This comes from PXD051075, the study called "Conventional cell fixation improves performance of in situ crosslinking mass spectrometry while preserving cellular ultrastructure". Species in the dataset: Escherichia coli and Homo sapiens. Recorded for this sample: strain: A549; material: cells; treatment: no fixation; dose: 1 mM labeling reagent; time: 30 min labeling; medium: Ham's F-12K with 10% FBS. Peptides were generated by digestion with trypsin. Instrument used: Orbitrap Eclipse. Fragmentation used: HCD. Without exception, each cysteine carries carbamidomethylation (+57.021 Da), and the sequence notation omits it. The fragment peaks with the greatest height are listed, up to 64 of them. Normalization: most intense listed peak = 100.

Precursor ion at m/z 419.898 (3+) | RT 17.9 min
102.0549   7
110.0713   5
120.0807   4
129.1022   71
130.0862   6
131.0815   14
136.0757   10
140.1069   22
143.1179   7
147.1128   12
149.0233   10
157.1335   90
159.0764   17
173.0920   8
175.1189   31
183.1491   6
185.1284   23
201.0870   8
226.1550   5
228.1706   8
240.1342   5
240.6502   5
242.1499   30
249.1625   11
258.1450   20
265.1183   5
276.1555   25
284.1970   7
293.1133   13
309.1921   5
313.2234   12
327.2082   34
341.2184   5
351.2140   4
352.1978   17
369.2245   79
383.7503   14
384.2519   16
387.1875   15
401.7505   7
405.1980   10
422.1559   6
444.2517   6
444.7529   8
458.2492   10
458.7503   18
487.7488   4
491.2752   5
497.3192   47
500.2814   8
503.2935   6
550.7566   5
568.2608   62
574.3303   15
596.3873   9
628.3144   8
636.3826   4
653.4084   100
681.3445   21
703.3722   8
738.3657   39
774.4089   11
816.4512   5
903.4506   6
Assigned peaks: 147.1128: y1 +K | 276.1555: y2 +E | 503.2935: y4 +AR | 574.3303: y5 +A | 703.3722: y6 +E | 774.4089: y7 +A | 903.4506: y8 +E | 487.7488: y9^2 +A | 284.1970: b2 +VK(+56.03) | 129.1022: y1-H2O | 130.0862: y1-NH3 | 258.1450: y2-H2O | 738.3657: b7-NH3 | 102.0549: immonium E
Proposed peptides: {"VK(+56.03)AEAEAAREK": 0.90}
Mods: propionylation on K2; Elemental formula: C53H92N16O19; Explained intensity: 21%; Bonds covered: 8 of 10; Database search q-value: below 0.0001; Organism: Homo sapiens; Order not shown by the fragments: V1-K2, A8-R9